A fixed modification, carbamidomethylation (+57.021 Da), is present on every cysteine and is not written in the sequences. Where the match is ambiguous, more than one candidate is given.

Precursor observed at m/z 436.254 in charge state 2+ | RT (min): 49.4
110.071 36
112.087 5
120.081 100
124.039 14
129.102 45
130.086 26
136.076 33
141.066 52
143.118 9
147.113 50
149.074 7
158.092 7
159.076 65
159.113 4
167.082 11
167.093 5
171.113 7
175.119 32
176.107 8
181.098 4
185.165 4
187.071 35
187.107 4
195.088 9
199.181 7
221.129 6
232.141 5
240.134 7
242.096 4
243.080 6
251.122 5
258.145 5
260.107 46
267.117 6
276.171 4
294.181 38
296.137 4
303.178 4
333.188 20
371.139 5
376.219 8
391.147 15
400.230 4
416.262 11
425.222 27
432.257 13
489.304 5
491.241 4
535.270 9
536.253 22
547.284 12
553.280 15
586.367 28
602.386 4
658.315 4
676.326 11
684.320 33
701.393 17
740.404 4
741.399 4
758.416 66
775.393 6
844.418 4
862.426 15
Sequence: IGN[+0.9840]GILQR (prob. 99%)
Mods: deamidation on N3; Monoisotopic mass: 870.4923 Da; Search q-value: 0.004; From protein: Uncharacterized protein (GQ588_02255, A0A857DF92); Residues: 28-35; Stretches of unproven order: G4-I5
Identified fragments: 175.119: y1, 303.178: y2, 416.262: y3, 586.367: y5, 701.393: y6, 758.416: y7, 171.113: b2, 158.092: y1-NH3, 143.118: a2, 258.145: a3, 112.087: R-NH3 immonium

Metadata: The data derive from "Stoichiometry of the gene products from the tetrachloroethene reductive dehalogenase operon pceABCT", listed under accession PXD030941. Sample species: Dehalobacter restrictus. Proteins were proteolysed with trypsin. The peptide ions were fragmented by HCD; the mass spectrometer was Orbitrap Exploris 480.